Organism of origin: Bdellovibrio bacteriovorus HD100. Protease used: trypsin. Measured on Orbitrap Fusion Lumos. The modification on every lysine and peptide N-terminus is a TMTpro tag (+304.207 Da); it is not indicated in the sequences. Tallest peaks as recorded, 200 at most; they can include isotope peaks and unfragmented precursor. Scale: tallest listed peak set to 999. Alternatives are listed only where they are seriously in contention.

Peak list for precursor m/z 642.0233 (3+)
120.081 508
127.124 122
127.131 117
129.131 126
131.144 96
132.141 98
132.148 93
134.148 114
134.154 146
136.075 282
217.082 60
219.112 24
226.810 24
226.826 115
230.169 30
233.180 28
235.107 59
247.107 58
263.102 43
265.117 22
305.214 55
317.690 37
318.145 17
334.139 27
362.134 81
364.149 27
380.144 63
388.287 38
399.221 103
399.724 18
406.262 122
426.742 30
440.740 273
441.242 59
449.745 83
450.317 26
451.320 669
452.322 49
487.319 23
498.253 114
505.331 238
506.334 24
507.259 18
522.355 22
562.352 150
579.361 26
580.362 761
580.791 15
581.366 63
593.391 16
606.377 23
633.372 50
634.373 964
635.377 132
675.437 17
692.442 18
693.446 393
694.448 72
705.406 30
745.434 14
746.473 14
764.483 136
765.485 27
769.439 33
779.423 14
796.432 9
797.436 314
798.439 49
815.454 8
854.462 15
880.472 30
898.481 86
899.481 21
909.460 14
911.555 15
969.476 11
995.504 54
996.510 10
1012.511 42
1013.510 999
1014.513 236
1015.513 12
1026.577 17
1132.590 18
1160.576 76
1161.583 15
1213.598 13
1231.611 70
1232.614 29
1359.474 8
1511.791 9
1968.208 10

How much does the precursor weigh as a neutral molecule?
The m/z less the proton mass (1.00728), all multiplied by 3, is 1923.048 Da.

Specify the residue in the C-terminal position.
Residue: lysine (K).

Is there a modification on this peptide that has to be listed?
No, none.

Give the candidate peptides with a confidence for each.
1. TVEYTDFALEK, probability 0.99

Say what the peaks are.
1013.510 b6
634.373 b3
580.362 y2
451.320 y1
120.081 immonium F
693.446 y3
797.436 b4
136.075 immonium Y
505.331 b2
1014.513 b6 13C
562.352 y2-H2O
134.154 tag reporter
764.483 y4
635.377 b3 13C
129.131 tag reporter
127.124 tag reporter
406.262 b1
127.131 tag reporter
134.148 tag reporter
132.141 tag reporter
131.144 tag reporter
132.148 tag reporter
898.481 b5
362.134 YTD-H2O internal
1160.576 b7
694.448 y3 13C
1231.611 b8
581.366 y2 13C
380.144 YTD internal
217.082 TD internal
235.107 DF-CO internal
247.107 YT-H2O internal
305.214 intact tag
995.504 b6-H2O
452.322 y1 13C
798.439 b4 13C
263.102 DF internal
769.439 a4
880.472 b5-H2O
1232.614 b8 13C
334.139 DFA internal
364.149 TDF internal
765.485 y4 13C
219.112 FA internal
506.334 b2 13C
487.319 b2-H2O
606.377 a3
265.117 YT internal
899.481 b5 13C
1132.590 a7
1026.577 y6
675.437 y3-H2O
911.555 y5
1161.583 b7 13C
779.423 b4-H2O
746.473 y4-H2O
1213.598 b8-H2O
1015.513 b6 13C2
996.510 b6-H2O 13C

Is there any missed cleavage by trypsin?
It has none.